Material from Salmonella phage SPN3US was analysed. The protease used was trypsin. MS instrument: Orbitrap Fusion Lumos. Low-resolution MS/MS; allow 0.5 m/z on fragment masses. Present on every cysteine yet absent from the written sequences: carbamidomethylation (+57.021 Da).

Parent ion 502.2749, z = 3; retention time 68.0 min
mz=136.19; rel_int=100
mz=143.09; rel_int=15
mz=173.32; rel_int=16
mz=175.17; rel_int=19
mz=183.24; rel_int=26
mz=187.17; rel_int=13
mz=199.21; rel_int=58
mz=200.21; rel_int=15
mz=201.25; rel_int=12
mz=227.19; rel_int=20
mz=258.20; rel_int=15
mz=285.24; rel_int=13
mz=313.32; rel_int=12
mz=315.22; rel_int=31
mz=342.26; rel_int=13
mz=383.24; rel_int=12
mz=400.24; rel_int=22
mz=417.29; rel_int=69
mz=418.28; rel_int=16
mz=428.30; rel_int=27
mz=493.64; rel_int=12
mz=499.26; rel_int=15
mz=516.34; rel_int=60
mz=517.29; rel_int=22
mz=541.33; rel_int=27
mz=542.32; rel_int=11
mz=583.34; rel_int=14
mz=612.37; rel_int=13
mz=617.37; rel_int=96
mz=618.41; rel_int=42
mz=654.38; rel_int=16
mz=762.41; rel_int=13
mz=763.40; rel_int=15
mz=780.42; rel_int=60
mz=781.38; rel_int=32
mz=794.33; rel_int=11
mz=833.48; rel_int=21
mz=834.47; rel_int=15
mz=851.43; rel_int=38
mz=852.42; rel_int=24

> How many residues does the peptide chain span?
Peptide length = 14 residues.

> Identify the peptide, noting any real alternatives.
LLDAAGIAYTVNQR - confident

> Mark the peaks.
* 136.19 = immonium Y
* 175.17 = y1
* 199.21 = a2
* 227.19 = b2
* 285.24 = y2-H2O
* 342.26 = b3
* 400.24 = y3-NH3
* 417.29 = y3
* 418.28 = y3 M+1
* 499.26 = y4-NH3
* 516.34 = y4
* 517.29 = y4 M+1
* 541.33 = b6
* 542.32 = b6 M+1
* 617.37 = y5
* 618.41 = y5 M+1
* 654.38 = b7
* 762.41 = y6-H2O
* 763.40 = y6-NH3
* 780.42 = y6
* 781.38 = y6 M+1
* 833.48 = y7-H2O
* 851.43 = y7
* 852.42 = y7 M+1

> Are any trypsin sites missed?
Count: 0.

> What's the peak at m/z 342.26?
m/z 342.26 is assigned as b3, that is, the first 3 residues (LLD), charge 1+.

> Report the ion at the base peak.
What appears at m/z 136.19 is immonium Y, namely the immonium ion of tyrosine.